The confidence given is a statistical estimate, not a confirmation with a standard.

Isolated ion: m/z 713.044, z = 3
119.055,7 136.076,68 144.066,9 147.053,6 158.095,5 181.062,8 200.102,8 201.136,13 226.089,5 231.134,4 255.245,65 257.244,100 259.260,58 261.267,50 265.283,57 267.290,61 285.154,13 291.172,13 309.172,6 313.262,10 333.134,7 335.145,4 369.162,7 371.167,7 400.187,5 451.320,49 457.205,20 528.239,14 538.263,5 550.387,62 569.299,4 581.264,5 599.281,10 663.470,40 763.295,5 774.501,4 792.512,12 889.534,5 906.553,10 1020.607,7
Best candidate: [Acetyl]-TQQGAALQNYNNELVK[TMTpro], 99%
Monoisotopic mass: 2136.1136 Da
Intensity explained: 39%
Bond coverage: 11 of 15
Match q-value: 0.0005
Observed mass: 2136.110 Da
Residues the ladder does not order: L7-Y10
Ions assigned:
451.320	y1+
550.387	y2+
663.470	y3+
792.512	y4+
906.553	y5+
1020.607	y6+
144.066	b1+
400.187	b3+
457.205	b4+
528.239	b5+
599.281	b6+
774.501	y4-H2O+
889.534	y5-NH3+
581.264	b6-H2O+
200.102	internal-GAA
136.076	immonium Y

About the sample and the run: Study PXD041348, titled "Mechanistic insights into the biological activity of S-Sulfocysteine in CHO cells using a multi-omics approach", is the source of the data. The specimen is from Cricetulus griseus. Enzyme: trypsin. What were the spectra measured on? timsTOF Pro.